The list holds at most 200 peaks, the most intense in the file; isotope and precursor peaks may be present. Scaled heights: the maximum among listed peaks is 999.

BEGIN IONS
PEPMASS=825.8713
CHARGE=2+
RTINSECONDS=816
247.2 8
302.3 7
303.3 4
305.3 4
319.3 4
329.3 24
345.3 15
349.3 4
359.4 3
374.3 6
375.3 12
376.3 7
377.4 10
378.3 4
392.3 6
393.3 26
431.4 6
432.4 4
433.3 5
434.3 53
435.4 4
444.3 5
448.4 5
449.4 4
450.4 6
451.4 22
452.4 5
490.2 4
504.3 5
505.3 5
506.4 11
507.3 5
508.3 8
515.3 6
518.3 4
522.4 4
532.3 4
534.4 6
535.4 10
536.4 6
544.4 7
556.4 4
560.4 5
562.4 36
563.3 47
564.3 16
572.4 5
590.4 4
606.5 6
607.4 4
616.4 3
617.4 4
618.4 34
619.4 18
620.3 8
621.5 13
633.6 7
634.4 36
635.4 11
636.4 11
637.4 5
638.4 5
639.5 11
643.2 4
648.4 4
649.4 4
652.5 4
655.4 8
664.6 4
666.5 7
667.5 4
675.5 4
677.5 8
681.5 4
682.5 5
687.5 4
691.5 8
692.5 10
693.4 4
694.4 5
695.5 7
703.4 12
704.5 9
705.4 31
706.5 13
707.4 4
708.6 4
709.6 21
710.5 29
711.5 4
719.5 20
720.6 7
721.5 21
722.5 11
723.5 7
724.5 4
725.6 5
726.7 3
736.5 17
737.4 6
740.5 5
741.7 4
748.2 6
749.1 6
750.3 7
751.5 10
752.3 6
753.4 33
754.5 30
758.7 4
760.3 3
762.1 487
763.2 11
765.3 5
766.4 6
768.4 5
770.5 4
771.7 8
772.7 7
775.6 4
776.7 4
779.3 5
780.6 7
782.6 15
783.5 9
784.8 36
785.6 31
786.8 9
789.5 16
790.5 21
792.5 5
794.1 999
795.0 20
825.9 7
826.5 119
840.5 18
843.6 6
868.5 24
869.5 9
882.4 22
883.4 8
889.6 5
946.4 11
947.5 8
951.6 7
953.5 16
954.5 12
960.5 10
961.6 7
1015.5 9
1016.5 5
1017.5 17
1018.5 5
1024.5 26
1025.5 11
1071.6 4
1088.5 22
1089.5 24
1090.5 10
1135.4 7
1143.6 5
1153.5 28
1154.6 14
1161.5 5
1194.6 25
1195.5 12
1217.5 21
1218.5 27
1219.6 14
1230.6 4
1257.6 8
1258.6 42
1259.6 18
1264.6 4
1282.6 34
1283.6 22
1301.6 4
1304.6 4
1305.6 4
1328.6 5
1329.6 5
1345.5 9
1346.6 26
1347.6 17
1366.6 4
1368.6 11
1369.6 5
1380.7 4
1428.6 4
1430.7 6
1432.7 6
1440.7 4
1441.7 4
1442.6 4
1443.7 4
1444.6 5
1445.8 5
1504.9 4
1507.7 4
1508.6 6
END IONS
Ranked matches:
#1 (+304.21)-EEAAYM(+15.99)QDM(+15.99)AR: 90%
PTMs: an iTRAQ 8-plex tag on the N-terminus, oxidation on M6 and oxidation on M9; Chemical formula: C60[13C]7H107N18[15N]O25S2; Intensity explained: 12%; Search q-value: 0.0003; Source protein: AarF domain containing kinase 5 (Adck5, G3V9I7); Protein positions: 517-527; Observed mass: 1649.728 Da
Fragment assignments:
393.3 y3
1088.5 y9
1217.5 y10
434.3 b1
563.3 b2
634.4 b3
705.4 b4
868.5 b5
1258.6 b8
618.4 y5-18
435.4 b1 iso1
564.3 b2 iso1
619.4 y5-18 iso1
635.4 b3 iso1
706.5 b4 iso1
869.5 b5 iso1
1259.6 b8 iso1

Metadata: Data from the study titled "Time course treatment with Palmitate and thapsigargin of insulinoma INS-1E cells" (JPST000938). Species sampled: Rattus rattus. Recorded for this sample: material: INS-1E insulinoma cells; strain: INS-1E. Digestion protease: trypsin. Which instrument and fragmentation? LTQ Orbitrap Velos and CID. The fragment scans are low resolution (about ±0.5 m/z).